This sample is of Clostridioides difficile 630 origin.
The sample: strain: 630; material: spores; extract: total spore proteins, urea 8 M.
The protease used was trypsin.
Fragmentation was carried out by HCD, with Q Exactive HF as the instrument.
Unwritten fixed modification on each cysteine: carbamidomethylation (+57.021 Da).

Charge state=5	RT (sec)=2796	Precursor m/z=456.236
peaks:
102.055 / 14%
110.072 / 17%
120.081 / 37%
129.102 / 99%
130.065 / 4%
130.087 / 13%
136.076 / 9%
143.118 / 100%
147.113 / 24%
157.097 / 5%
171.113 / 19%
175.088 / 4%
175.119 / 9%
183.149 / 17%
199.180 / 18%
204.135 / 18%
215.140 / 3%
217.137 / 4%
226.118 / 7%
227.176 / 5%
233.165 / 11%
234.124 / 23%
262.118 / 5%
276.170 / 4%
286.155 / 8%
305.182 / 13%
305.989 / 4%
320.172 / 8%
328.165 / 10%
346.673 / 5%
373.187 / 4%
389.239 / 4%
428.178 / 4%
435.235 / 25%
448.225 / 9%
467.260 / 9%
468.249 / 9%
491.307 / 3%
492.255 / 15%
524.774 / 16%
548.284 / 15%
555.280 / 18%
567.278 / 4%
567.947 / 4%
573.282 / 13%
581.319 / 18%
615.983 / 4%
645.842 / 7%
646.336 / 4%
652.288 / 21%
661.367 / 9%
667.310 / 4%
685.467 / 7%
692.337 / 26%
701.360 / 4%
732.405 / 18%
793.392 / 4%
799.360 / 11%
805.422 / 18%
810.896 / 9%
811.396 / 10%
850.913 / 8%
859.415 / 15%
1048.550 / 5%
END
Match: AVNFKPSNEEIDKLHSYTGK
Chance of being right: 99%
Chemical formula: C101H157N27O33 | Monoisotopic mass: 2276.1437 Da | Intensity explained: 68% | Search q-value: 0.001 | Source protein: Oxidoreductase (CD630_16230, Q186H7) | Location: 376-395 | Species: Clostridioides difficile | Order not fixed by the main ion series: A1-V2, N3-F4, S7-E9
Ion assignments:
102.055,imm(E)
110.072,imm(H)
120.081,imm(F)
129.102,y1-H2O
130.087,y1-NH3
136.076,imm(Y)
143.118,a2
147.113,y1
171.113,b2
204.135,y2
234.124,internal-NF-CO
262.118,internal-NF
276.170,internal-FK
305.182,y3
346.673,y6²⁺
428.178,internal-PSNE
467.260,y8²⁺
468.249,y4
524.774,y9²⁺
555.280,y5
573.282,y15³⁺
581.319,y10²⁺
615.983,y16³⁺
645.842,y11²⁺
692.337,y6
701.360,y12-H2O²⁺
805.422,y7
810.896,y14²⁺
811.396,y14²⁺+i
850.913,y15-NH3²⁺
859.415,y15²⁺
1048.550,y9